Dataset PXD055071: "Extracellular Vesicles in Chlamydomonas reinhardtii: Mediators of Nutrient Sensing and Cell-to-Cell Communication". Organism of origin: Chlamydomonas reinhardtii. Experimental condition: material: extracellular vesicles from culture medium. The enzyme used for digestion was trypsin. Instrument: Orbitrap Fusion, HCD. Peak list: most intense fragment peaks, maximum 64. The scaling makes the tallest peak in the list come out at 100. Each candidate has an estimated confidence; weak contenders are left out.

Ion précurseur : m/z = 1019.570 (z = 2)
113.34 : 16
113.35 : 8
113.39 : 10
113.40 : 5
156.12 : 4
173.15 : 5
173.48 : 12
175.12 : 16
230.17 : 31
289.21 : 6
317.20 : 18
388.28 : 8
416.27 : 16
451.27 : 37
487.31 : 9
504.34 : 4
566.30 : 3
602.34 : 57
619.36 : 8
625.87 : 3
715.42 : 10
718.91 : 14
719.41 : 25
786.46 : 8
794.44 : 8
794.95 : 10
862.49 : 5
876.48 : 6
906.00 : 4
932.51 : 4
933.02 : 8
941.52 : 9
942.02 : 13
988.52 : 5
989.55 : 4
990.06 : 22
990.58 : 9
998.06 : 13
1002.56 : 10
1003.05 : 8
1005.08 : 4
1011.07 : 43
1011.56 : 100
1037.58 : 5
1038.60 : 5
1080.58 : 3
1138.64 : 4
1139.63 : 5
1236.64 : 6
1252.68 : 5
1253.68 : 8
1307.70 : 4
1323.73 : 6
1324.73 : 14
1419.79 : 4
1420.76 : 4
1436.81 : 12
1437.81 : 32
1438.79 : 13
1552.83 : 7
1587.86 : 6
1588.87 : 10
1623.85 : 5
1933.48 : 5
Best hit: [+229.1629]-SVADLANTNK[+229.1629]DYLR 99%
Molecular formula: C83[13C]8H150N22[15N]2O28; Calculated monoisotopic mass: 2037.1260 Da; Backbone bonds with an ion: 11 of 13; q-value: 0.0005; Measured neutral mass: 2037.125 Da; Residues whose order the peaks leave open: N9-K10, Y12-L13
Fragment annotation: [(175.12, "y1"), (230.17, "intact tag"), (289.21, "a1"), (317.20, "b1"), (388.28, "a2"), (416.27, "b2"), (451.27, "y3"), (487.31, "b3"), (566.30, "y4"), (602.34, "b4"), (715.42, "b5"), (718.91, "y10^2"), (786.46, "b6"), (794.44, "b11^2"), (794.95, "b11^2+i"), (932.51, "b13^2"), (933.02, "b13^2+i"), (1011.07, "parent-17^2"), (1011.56, "parent-17^2+i"), (1037.58, "y6"), (1138.64, "y7"), (1252.68, "y8"), (1323.73, "y9"), (1419.79, "y10-17"), (1436.81, "y10"), (1587.86, "b11"), (1588.87, "b11+i")]